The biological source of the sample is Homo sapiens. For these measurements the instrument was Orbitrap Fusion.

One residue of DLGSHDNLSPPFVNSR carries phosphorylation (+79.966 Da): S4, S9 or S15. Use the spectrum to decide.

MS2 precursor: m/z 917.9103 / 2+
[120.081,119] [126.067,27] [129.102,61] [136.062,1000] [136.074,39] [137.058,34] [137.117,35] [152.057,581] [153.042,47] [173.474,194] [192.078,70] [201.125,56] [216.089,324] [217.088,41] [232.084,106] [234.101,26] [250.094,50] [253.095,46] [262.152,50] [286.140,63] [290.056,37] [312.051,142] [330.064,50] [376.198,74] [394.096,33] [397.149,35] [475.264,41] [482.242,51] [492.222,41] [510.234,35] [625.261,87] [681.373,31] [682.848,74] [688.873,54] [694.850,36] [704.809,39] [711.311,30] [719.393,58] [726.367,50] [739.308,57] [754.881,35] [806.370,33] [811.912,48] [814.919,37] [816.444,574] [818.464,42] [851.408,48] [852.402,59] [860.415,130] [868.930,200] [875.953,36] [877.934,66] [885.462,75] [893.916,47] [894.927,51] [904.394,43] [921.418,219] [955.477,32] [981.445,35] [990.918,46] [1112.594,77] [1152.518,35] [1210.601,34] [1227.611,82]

The location is S9: DLGSHDNLS[Phospho]PPFVNSR. The site that agrees with b6 at 625.261, b7 at 739.308 and b8 at 852.402 is S9 and not S4. Checked against y3 at 376.198, y6 at 719.393 and y7 at 816.444: S9 fits, no fit for S15.

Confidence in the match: confident, 99%
Matched peaks: 120.08 Imm-F | 201.13 a2 | 262.15 y2 | 286.14 b3 | 376.20 y3 | 397.15 int. GSHD | 475.26 y4 | 482.24 a5 | 492.22 y8++ | 510.23 b5 | 625.26 b6 | 682.85 y12-H3PO4++ | 711.31 a7 | 719.39 y6 | 726.37 y13-H3PO4++ | 739.31 b7 | 754.88 y14-H3PO4++ | 816.44 y7 | 851.41 y15-H2O++ | 852.40 b8 | 860.42 y15++ | 868.93 precursor-H3PO4++ | 885.46 y8-H3PO4 | 921.42 b9-H3PO4 | 1112.59 y10-H3PO4 | 1210.60 y10 | 1227.61 y11-H3PO4